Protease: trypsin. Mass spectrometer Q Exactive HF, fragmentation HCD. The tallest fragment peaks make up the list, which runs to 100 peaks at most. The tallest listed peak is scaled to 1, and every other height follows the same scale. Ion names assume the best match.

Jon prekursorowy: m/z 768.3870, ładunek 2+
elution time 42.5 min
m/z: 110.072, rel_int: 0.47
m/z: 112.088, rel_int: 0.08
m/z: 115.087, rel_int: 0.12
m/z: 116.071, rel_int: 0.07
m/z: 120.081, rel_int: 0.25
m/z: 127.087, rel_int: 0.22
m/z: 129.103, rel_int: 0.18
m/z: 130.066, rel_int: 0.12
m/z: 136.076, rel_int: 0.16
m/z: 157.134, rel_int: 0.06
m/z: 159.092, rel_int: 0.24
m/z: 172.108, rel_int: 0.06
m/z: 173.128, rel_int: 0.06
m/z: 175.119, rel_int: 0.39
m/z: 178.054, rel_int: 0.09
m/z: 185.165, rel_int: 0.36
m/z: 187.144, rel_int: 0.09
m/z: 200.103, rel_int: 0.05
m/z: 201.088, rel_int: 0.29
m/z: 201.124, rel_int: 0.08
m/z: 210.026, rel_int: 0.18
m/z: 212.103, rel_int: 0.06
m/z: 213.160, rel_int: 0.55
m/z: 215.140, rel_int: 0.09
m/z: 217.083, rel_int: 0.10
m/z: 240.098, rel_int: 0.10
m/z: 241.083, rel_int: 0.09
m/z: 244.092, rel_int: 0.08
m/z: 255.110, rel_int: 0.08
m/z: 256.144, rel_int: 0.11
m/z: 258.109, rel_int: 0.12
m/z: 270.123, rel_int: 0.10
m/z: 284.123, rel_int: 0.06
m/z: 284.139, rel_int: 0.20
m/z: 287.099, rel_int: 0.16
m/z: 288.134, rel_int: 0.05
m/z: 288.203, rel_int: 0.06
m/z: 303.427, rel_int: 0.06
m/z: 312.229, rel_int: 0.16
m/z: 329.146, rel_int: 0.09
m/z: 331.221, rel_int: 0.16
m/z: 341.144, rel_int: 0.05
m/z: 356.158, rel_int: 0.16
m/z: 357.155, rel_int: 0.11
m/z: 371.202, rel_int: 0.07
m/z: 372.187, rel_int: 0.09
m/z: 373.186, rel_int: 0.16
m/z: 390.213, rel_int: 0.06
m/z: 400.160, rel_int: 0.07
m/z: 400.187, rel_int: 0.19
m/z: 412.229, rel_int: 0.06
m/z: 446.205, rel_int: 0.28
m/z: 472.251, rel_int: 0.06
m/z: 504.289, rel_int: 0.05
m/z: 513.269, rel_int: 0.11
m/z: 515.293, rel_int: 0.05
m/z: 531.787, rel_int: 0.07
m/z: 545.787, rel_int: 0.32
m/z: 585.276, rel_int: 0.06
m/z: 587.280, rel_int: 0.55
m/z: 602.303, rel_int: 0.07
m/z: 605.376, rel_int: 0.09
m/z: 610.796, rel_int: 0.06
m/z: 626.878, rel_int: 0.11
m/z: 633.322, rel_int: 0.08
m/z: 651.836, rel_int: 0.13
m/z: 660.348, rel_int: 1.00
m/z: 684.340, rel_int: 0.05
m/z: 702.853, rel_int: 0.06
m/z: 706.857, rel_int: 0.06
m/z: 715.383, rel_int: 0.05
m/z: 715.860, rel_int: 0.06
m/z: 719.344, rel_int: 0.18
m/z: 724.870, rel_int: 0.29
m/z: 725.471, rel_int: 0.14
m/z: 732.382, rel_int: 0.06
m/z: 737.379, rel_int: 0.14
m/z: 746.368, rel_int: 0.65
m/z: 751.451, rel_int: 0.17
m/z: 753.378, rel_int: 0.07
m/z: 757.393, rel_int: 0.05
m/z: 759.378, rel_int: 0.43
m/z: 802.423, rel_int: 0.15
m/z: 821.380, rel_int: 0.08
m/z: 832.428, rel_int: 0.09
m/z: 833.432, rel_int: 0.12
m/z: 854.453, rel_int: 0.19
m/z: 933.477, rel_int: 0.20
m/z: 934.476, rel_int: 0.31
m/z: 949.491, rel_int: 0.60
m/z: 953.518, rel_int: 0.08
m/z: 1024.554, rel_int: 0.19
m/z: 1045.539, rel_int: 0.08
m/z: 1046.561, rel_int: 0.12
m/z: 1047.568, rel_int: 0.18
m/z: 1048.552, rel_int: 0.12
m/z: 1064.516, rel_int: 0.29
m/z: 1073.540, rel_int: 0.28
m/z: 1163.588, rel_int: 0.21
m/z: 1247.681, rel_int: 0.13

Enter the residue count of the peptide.
The peptide is 13 residues long.

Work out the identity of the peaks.
660.348: y11++ | 949.491: y8+ | 587.280: b5+ | 759.378: parent-H2O++ | 545.787: b9++ | 1064.516: y9+ | 446.205: y4+ | 1073.540: b9-NH3+ | 120.081: Imm-F | 159.092: Imm-W | 1163.588: y10+ | 356.158: b3-NH3+ | 373.186: b3+ | 802.423: y7+ | 651.836: y11-NH3++ | 217.083: b2+ | 821.380: b7+ | 112.088: Imm-R-NH3 | 602.303: y5+ | 371.202: int(DRV) | 706.857: b12-H2O++ | 585.276: y5-NH3+ | 472.251: b4+ | 715.860: b12++

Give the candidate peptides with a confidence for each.
TDRVDFSLRPWGS
Probability correct: 99%

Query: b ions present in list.
b2, b3, b4, b5, b7, b9 and b12.